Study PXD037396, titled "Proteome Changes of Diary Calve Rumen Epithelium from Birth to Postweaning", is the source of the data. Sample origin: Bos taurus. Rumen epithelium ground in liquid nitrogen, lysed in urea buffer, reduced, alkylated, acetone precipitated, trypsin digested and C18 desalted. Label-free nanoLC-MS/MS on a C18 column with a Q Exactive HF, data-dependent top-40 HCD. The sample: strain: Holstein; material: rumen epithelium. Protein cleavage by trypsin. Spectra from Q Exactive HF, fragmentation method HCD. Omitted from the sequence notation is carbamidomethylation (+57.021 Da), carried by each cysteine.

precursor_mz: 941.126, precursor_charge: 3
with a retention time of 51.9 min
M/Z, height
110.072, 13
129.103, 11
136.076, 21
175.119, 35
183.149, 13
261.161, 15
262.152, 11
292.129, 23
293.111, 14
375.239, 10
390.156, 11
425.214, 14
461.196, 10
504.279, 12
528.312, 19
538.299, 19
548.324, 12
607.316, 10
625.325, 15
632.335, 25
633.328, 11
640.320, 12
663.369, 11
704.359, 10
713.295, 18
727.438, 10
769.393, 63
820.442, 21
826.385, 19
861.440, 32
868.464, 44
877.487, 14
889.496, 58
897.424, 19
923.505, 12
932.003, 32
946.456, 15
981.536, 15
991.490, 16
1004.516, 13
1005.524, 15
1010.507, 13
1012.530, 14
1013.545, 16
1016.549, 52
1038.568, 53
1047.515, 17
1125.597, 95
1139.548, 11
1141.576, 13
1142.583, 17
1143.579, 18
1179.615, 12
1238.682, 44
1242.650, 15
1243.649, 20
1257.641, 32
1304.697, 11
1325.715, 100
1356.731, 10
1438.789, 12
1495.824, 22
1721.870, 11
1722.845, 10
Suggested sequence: YEVSVIPEYVSGPGSPLTGNAATEEVR [good, 90%]
PTMs: none; Formula: C124H193N31O44; Calculated mass: 2820.3818 Da; Intensity explained: 20%; Bond coverage: 8 of 26; Protein match: Collagen alpha-1(XII) chain (COL12A1, F1N401); Location: 788-814
Annotated peaks: 136.08 Imm-Y, 175.12 y1, 293.11 b2, 461.20 b4-18, 633.33 y5, 704.36 y6, 769.39 y16-18^2, 946.46 y9, 1047.52 y10, 1142.58 y11-18, 1143.58 y11-17, 1179.62 b10, 1257.64 y12